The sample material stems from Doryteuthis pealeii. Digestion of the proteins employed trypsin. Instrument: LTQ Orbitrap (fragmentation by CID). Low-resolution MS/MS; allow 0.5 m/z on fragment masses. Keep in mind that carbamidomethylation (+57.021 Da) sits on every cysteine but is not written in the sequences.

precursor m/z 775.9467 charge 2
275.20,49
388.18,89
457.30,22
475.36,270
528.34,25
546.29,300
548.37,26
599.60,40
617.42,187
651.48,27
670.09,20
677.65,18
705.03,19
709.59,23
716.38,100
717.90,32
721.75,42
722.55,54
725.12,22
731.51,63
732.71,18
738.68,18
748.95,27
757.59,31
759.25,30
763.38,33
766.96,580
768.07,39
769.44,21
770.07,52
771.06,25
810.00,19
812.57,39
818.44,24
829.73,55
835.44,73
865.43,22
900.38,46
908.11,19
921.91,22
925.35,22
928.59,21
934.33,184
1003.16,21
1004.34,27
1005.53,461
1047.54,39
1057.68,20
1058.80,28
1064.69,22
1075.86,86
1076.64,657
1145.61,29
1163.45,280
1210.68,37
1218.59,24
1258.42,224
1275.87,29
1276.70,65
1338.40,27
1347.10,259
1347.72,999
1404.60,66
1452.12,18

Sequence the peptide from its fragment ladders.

Precursor neutral mass is 1549.879 Da (m/z 775.9467, charge state 2+).

With water plus a proton (19.018) as the starting point, the y ladder from the C-terminus reads:
y(n) 275.20: +256.18 = maybe K/Q + K/Q
y(n) 388.18: +112.98 = L/I
y(n) 475.36: +87.18 = S
y(n) 546.29: +70.93 = A
y(n) 617.42: +71.13 = A
y(n) 716.38: +98.96 = V
y(n) 900.38: +184.00 = perhaps A + L/I, or P + S (order unknown)
y(n) 1047.54: +147.16 = F
y(n) 1210.68: +163.14 = Y
Last y -> MH+ (whole peptide): 340.21 = a gap, not read here

b series, read from the N-terminus, beginning at a proton (1.007):
b(n) 651.48: +650.47 = a gap, not read here
b(n) 722.55: +71.07 = A
b(n) 835.44: +112.89 = L/I
b(n) 934.33: +98.89 = V
b(n) 1005.53: +71.20 = A
b(n) 1076.64: +71.11 = A
b(n) 1163.45: +86.81 = S
b(n) 1276.70: +113.25 = L/I
b(n) 1347.72: +71.02 = A
b(n) 1404.60: +56.88 = G
Remaining mass between the last b ion and MH+ - H2O: 128.28 = K/Q

Reading, N- to C-terminus: <gap 340.21>YFALVAASLAG(K/Q) (unresolved stretches are given as masses). Each L may be isoleucine.

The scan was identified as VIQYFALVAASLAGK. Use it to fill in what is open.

VIQ accounts for the 340.21 gap (calc. 340.211).
Whole peptide: calculated 1549.887 Da, measured 1549.879.

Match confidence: 99%
Annotation: 275.20 y3 | 388.18 y4 | 457.30 y5-H2O | 475.36 y5 | 528.34 y6-H2O | 546.29 y6 | 617.42 y7 | 651.48 b5 | 670.09 y13++ | 716.38 y8 | 722.55 b6 | 766.96 parent-H2O++ | 812.57 y9-NH3 | 818.44 b7-NH3 | 835.44 b7 | 900.38 y10 | 934.33 b8 | 1005.53 b9 | 1047.54 y11 | 1076.64 b10 | 1145.61 b11-H2O | 1163.45 b11 | 1210.68 y12 | 1276.70 b12 | 1347.72 b13 | 1404.60 b14